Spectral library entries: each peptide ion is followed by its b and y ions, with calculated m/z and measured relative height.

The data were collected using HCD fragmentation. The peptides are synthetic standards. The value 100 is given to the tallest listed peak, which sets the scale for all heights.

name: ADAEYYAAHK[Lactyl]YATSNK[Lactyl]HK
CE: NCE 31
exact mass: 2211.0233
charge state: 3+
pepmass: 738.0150
mass/charge	RelativeIntensity	Annotation
147.113	57	y1
187.071	88	b2
258.108	38	b3
284.172	22	y2
387.151	16	b4
393.709	1	y6(2+)
484.288	3	y3
510.759	4	y8(2+)
550.214	10	b5
596.767	6	b10(2+)
610.817	7	y9(2+)
679.347	25	y10(2+)
685.363	24	y5
750.384	40	y12(2+)
784.315	1	b7
786.410	19	y6
831.915	53	y13(2+)
857.448	24	y7
913.447	100	y14(2+)
977.968	35	y15(2+)
1013.487	23	y16(2+)
1020.511	37	y8
1033.466	4	b17(2+)
1071.000	9	y17(2+)
1220.627	21	y9
1357.686	4	y10
1428.723	4	y11

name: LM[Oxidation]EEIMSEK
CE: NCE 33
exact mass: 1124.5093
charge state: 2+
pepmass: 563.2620
mass/charge	RelativeIntensity	Annotation
147.113	23	y1
261.127	23	b2
276.155	10	y2
363.187	40	y3
390.169	6	b3
494.228	33	y4
506.720	9	y8(2+)
519.212	13	b4
607.312	28	y5
632.296	3	b5
736.355	28	y6
865.397	100	y7
1012.433	24	y8

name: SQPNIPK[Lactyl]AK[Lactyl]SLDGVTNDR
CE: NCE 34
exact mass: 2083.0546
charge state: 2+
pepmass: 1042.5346
mass/charge	RelativeIntensity	Annotation
175.119	9	y1
216.098	11	b2
427.194	8	b4
540.278	6	b5
661.326	34	y6
772.899	28	y13(2+)
976.469	10	y9
1176.585	15	y10
1247.623	14	y11
1544.792	100	y13

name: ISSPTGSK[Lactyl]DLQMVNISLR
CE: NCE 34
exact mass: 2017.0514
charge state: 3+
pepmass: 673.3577
mass/charge	RelativeIntensity	Annotation
175.119	35	y1
201.123	22	b2
288.155	5	b3
288.203	13	y2
375.235	31	y3
473.230	3	b9(2+)
486.256	3	b5
488.319	19	y4
543.277	6	b6
602.362	91	y5
630.309	4	b7
659.321	9	b12(2+)
701.430	75	y6
830.425	3	b8
832.471	100	y7
865.959	5	y15(2+)
945.452	22	b9
960.530	46	y8
1058.536	6	b10
1073.614	10	y9
1186.595	5	b11
1188.641	16	y10
1388.757	3	y11
1532.810	4	y13

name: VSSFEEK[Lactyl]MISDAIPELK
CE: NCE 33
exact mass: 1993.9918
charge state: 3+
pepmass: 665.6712
mass/charge	RelativeIntensity	Annotation
147.113	4	y1
187.108	6	b2
243.650	2	y4(2+)
260.197	21	y2
274.140	1	b3
300.192	1	y5(2+)
389.239	2	y3
421.208	1	b4
440.208	4	b7(2+)
486.292	100	y4
550.251	2	b5
599.376	9	y5
670.413	11	y6
679.293	4	b6
785.440	15	y7
872.472	42	y8
879.409	15	b7
985.556	10	y9
1010.450	8	b8
1116.597	5	y10
1123.534	1	b9